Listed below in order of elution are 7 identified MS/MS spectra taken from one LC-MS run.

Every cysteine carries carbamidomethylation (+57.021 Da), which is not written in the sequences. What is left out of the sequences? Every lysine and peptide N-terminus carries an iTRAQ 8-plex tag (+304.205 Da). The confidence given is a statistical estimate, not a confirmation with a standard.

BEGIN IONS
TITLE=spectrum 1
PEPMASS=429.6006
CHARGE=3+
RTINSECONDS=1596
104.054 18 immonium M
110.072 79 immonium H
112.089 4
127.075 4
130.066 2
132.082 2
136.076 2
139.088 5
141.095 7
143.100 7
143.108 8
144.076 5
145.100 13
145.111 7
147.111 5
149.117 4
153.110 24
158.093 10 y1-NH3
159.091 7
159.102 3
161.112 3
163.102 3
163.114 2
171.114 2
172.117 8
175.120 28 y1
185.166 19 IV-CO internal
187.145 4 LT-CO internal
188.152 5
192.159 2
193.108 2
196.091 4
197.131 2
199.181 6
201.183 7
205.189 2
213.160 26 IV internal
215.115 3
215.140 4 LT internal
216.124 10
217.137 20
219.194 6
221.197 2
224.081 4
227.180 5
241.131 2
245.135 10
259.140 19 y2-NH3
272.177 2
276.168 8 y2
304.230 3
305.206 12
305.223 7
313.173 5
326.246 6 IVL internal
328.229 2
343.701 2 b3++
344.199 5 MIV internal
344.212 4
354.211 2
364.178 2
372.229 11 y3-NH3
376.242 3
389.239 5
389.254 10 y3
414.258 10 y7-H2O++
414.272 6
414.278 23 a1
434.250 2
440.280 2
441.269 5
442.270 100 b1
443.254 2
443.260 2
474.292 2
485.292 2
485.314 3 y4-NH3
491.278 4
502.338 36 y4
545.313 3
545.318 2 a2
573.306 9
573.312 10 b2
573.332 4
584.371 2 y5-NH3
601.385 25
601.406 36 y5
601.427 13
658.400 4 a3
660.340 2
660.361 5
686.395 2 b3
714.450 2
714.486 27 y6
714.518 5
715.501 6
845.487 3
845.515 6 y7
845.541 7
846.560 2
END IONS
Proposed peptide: HMIVLLTR, 99%
PTMs: only the fixed ones
Molecular formula: C51[13C]7H103N16[15N]O13S
Monoisotopic mass: 1285.7847 Da
Precursor mass error: -3.7 ppm
Neutral mass: 1285.780 Da

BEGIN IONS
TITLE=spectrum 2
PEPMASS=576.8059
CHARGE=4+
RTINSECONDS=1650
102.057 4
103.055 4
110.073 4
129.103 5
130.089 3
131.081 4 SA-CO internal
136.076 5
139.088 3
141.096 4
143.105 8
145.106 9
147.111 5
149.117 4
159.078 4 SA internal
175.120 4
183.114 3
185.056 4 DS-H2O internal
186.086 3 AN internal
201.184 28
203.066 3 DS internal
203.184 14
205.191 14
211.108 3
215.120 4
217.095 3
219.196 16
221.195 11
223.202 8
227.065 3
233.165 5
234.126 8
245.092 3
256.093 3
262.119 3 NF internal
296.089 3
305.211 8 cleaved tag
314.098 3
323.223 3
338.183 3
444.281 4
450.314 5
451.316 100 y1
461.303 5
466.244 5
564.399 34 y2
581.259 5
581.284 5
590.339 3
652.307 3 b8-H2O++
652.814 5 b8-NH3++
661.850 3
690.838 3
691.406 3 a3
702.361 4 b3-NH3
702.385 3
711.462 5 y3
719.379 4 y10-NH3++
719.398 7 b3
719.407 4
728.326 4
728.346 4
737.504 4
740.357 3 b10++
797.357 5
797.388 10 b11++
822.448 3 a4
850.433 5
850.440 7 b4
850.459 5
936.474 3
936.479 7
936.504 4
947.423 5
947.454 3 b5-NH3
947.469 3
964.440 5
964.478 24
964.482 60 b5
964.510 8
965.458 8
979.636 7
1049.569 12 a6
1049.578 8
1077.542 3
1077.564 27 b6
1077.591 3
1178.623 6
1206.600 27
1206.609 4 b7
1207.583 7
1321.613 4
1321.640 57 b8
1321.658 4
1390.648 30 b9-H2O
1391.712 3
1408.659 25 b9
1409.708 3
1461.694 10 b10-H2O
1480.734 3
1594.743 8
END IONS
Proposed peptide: REEMNLEDSANFIK, 99%
PTMs: only the fixed ones
Molecular formula: C85[13C]14H162N26[15N]2O32S
Monoisotopic mass: 2303.2041 Da
Precursor mass error: -4.2 ppm
Neutral mass: 2303.194 Da

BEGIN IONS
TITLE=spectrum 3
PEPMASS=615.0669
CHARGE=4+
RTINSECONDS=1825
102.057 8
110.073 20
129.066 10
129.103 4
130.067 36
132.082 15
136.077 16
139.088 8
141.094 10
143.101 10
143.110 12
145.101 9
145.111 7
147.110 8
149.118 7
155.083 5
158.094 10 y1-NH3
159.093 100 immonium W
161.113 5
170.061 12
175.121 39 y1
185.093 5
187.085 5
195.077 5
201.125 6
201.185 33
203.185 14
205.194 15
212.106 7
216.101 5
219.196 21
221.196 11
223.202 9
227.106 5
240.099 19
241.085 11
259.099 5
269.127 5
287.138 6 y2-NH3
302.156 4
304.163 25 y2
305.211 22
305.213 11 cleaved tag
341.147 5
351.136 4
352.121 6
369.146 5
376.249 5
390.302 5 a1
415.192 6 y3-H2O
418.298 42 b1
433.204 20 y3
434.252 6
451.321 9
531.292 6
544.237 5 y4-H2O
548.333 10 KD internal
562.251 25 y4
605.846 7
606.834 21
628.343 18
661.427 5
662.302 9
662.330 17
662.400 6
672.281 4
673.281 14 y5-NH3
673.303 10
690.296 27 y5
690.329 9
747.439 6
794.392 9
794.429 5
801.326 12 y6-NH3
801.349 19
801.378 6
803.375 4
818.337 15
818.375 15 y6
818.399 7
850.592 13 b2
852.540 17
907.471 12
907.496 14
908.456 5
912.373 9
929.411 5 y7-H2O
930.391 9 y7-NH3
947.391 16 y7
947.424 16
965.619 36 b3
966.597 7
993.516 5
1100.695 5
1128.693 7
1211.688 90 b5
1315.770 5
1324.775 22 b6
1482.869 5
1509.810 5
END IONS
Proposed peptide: IKDMDLWEQQEEER, 99%
PTMs: only the fixed ones
Molecular formula: C92[13C]14H169N27[15N]2O35S
Monoisotopic mass: 2456.2467 Da
Precursor mass error: -3.3 ppm
Neutral mass: 2456.238 Da

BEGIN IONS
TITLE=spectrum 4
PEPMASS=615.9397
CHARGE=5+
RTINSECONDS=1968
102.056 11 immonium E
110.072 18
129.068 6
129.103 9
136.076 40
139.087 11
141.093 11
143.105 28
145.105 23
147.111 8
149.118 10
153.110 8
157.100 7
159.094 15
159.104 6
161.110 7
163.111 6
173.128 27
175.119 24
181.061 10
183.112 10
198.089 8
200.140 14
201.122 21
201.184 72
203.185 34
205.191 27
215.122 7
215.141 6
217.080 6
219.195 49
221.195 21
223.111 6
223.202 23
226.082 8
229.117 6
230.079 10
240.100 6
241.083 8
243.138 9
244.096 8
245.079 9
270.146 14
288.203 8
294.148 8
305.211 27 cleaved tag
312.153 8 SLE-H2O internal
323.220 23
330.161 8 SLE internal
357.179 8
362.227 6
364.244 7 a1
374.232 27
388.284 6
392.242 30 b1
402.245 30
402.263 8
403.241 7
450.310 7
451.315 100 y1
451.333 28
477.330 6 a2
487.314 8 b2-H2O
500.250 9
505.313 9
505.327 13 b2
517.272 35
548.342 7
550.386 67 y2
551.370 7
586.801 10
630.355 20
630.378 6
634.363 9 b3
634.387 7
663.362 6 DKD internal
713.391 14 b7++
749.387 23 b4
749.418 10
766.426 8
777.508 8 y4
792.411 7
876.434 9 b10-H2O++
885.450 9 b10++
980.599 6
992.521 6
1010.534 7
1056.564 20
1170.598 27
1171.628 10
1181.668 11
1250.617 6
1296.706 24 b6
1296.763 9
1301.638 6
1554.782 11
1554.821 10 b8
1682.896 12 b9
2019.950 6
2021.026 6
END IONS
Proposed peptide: SLEDKDEEQSLSSLENIVK, 99%
PTMs: only the fixed ones
Molecular formula: C111[13C]21H223N32[15N]3O47
Monoisotopic mass: 3074.6751 Da
Precursor mass error: -4.2 ppm
Neutral mass: 3074.662 Da

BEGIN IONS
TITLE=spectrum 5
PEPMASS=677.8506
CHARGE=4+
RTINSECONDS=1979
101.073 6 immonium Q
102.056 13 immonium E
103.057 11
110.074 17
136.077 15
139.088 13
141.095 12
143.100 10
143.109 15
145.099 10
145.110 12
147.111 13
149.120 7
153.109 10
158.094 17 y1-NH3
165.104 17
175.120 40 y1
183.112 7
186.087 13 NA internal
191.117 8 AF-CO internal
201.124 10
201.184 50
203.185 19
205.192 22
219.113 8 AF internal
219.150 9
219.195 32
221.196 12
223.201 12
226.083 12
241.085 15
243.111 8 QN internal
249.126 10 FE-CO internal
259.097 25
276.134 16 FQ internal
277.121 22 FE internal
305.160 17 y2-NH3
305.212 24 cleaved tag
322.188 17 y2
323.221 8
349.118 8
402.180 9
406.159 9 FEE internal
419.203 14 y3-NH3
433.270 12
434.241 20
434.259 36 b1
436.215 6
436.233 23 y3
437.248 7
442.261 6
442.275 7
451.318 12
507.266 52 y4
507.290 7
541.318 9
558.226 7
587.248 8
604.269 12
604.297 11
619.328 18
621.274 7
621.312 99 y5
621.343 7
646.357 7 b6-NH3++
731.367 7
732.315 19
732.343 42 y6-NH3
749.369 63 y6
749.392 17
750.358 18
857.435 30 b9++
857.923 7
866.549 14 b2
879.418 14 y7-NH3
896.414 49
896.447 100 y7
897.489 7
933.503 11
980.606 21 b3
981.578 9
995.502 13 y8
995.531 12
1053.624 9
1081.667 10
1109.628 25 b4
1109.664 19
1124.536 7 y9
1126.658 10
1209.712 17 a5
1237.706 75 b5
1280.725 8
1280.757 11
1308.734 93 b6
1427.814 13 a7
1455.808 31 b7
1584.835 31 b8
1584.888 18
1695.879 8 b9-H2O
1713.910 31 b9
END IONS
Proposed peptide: EKNEQAFEEVFQNANFR, 99%
PTMs: only the fixed ones
Molecular formula: C106[13C]14H182N32[15N]2O37
Monoisotopic mass: 2707.3816 Da
Precursor mass error: -3.0 ppm
Neutral mass: 2707.373 Da

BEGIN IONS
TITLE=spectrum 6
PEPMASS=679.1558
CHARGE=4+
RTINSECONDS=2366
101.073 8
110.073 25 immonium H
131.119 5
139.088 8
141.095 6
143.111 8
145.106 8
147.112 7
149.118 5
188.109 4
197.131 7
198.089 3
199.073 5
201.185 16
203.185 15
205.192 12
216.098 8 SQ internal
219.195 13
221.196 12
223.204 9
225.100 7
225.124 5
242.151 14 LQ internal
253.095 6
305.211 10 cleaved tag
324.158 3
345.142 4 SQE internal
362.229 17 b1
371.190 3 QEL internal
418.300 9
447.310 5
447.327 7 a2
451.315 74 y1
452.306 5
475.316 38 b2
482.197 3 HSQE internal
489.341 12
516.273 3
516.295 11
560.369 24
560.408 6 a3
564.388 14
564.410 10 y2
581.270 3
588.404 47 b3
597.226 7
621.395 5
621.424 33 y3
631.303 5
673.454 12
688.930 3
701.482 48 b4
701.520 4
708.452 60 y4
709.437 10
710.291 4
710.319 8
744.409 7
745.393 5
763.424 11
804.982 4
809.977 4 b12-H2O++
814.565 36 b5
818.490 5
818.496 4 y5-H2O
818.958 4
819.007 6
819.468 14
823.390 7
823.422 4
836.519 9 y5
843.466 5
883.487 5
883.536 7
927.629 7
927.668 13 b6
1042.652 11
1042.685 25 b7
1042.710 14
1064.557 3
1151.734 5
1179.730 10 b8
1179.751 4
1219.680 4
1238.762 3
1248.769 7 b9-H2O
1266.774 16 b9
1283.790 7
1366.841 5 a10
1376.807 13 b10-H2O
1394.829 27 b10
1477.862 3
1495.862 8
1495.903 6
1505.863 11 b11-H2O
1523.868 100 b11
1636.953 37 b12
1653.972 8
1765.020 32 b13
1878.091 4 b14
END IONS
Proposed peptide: GLILLIDHSQELQLQSGLK, 99%
PTMs: only the fixed ones
Molecular formula: C108[13C]14H209N31[15N]2O35
Monoisotopic mass: 2712.5999 Da
Precursor mass error: -2.1 ppm
Neutral mass: 2712.594 Da

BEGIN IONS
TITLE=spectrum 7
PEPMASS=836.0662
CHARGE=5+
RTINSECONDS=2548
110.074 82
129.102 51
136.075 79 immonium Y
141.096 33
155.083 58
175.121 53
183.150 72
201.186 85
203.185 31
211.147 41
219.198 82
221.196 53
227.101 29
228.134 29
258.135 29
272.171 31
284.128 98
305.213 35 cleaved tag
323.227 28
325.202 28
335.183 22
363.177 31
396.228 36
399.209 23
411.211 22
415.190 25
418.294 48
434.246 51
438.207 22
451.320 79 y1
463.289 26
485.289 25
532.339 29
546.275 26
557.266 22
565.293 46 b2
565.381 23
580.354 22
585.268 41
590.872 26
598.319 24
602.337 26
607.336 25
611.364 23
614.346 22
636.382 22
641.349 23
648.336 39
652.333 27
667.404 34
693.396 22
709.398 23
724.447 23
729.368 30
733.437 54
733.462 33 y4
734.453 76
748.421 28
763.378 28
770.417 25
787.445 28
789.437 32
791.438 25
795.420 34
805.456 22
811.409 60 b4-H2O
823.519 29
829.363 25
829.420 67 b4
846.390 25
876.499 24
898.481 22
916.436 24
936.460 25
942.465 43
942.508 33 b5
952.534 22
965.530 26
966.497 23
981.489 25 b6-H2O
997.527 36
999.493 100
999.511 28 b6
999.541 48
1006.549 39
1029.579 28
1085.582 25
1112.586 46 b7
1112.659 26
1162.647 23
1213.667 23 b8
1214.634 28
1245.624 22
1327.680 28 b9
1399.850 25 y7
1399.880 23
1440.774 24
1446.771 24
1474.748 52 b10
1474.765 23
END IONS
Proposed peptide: EMYTLGITNFPIPGEPGFPLNAIYAKPANK, 90%
PTMs: only the fixed ones
Molecular formula: C174[13C]21H303N44[15N]3O51S
Monoisotopic mass: 4175.2897 Da
Precursor mass error: +1.2 ppm
Neutral mass: 4175.295 Da

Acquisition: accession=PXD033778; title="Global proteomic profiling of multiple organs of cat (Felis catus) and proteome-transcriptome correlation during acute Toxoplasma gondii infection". The sample analysed here came from Felis catus. Experimental condition: time: 7 days post-infection. Enzyme: trypsin. Acquisition instrument: TripleTOF 5600.